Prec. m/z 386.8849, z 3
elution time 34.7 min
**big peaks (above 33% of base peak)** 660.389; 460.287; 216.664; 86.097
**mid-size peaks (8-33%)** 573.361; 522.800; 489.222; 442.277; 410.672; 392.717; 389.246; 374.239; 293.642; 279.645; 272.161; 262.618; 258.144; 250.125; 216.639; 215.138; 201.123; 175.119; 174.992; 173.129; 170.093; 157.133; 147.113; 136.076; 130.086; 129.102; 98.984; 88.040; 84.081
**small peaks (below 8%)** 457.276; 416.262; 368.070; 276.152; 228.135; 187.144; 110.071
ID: NMRSPIATIR (confidence 0.99)
PTMs: none
Molecular formula: C48H87N17O14S
Calculated monoisotopic mass: 1157.6339 Da
Error: -0.9 ppm
Explained intensity: 45%
Bonds covered: 7 of 9
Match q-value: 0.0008
Source protein: WD repeat-containing protein 37 (Wdr37, Q8CBE3)
Location: 399-408
Taxon: Mus musculus
Order not fixed by the main ion series: R3-S4, T8-I9
Peak labels:
- 175.119: y1
- 389.246: y3
- 460.287: y4
- 573.361: y5
- 457.276: y8 2+
- 522.800: y9 2+
- 489.222: b4
- 293.642: b5 2+
- 442.277: y4-H2O
- 187.144: int. TI-CO
- 215.138: int. TI
- 86.097: immonium L/I

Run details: The biological material was derived from Mus musculus. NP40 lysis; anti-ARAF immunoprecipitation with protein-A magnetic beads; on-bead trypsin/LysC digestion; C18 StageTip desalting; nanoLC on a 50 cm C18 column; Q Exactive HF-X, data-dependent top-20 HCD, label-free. The sample: strain: NRAS-mutated mouse melanoma cells; material: cultured melanoma cells; medium: HAM F-12 with 10% fetal bovine serum; extract: anti-ARAF immunoprecipitation, on-bead tryptic digest. The proteins had been digested by trypsin. Data were collected with HCD fragmentation on Q Exactive HF-X.